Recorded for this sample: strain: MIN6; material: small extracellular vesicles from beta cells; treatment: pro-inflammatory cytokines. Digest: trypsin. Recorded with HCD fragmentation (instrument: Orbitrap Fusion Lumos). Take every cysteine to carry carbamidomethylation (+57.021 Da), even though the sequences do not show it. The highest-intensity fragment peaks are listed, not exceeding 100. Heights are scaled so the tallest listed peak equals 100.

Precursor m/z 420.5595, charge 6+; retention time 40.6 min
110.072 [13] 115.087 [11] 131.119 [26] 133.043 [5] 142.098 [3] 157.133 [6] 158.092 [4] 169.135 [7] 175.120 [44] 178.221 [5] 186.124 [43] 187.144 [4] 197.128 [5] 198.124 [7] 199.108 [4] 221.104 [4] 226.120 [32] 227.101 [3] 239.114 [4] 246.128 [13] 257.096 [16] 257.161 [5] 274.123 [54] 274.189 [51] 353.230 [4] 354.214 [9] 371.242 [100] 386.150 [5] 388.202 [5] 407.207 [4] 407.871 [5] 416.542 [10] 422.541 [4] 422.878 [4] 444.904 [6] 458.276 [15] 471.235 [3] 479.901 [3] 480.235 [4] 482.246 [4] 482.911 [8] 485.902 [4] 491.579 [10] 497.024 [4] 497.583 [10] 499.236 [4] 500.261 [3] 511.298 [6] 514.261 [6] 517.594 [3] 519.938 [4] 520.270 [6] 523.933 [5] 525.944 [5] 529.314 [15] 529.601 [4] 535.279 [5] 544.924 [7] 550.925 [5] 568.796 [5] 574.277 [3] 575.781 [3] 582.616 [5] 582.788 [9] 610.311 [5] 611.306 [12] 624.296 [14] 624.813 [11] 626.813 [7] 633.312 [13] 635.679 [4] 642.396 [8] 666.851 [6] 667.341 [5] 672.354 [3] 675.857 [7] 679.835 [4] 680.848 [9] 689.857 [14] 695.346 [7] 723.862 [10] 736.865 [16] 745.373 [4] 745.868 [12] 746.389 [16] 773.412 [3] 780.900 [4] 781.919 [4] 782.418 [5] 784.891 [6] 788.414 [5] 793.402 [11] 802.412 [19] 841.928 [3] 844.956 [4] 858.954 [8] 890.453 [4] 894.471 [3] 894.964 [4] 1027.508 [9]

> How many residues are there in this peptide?
The peptide is 21 residues long.

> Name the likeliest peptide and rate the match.
ICPQPEEHRIQHHTLLASPVR, 0.99

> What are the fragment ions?
175.120 → y1
274.189 → y2
371.242 → y3
186.124 → y3++
458.276 → y4
529.314 → y5
642.396 → y6
802.412 → y20+++
274.123 → b2
499.236 → b4
574.277 → b9++
158.092 → y1-NH3
257.161 → y2-NH3
353.230 → y3-H2O
354.214 → y3-NH3
511.298 → y5-H2O
246.128 → a2
169.135 → internal-PV-CO
197.128 → internal-PV
198.124 → internal-PQ-CO
199.108 → internal-PE-CO
221.104 → internal-HT-H2O
226.120 → internal-PQ
227.101 → internal-PE
239.114 → internal-HT
386.150 → internal-CPQ
110.072 → imm. H
133.043 → imm. C(cam)

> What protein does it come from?
Alpha-2-macroglobulin (A2M, Q7SIH1, Bos taurus), residues 690 to 710.

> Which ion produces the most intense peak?
The identity of the m/z 371.242 peak is y3: the last 3 residues (PVR), charge 1+.

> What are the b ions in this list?
b2, b4 and b9.

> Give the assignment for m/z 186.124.
The m/z 186.124 peak is y3++, meaning the last 3 residues (PVR), charge 2+.